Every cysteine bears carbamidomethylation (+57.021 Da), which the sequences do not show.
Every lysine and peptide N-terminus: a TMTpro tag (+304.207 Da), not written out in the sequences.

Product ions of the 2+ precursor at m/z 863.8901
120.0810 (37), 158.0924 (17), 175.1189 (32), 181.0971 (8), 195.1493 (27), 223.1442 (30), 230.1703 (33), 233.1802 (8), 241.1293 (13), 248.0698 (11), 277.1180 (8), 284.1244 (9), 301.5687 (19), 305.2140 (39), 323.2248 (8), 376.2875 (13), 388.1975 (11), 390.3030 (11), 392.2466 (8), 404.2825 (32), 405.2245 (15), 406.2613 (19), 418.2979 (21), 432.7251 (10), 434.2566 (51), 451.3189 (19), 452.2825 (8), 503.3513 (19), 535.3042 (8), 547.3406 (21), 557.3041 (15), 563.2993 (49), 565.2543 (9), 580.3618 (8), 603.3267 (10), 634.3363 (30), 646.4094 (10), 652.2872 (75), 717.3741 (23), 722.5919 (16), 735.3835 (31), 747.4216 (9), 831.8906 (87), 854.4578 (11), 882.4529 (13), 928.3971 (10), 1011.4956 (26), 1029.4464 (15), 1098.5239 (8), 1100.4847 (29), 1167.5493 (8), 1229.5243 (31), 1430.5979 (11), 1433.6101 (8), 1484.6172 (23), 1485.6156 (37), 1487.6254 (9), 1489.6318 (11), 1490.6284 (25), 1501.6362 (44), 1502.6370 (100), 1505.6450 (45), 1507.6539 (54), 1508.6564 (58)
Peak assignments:
  175.1189 y1 +R
  434.2566 b1 +E
  563.2993 b2 +E
  634.3363 b3 +A
  735.3835 b4 +T
  882.4529 b5 +F
  1011.4956 b6 +E
  1098.5239 b7 +S
  158.0924 y1-NH3
  405.2245 y3-CH4SO
  565.2543 y4-CH4SO
  652.2872 y5-CH4SO
  928.3971 y7-CH4SO
  1029.4464 y8-CH4SO
  1100.4847 y9-CH4SO
  1229.5243 y10-CH4SO
  717.3741 b4-H2O
  406.2613 a1
  535.3042 a2
  854.4578 a5
  831.8906 precursor-CH4SO 2+
  120.0810 imm F
  305.2140 whole tag
Best candidate: EEATFESCFM(+15.99)R (firm, 99%)
Modified residues: oxidation on M10
Theoretical neutral mass: 1725.7663 Da
Explained intensity: 44%
Backbone bonds with an ion: 8 of 10
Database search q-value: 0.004
Protein match: Synaptotagmin-12 (Syt12, P97610)
Protein positions: 183-193
Organism: Rattus norvegicus

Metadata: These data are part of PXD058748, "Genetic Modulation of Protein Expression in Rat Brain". The sample derives from Rattus norvegicus. Sample conditions: material: whole brain. The digesting enzyme was trypsin. Acquisition details: instrument Orbitrap Fusion, fragmentation HCD.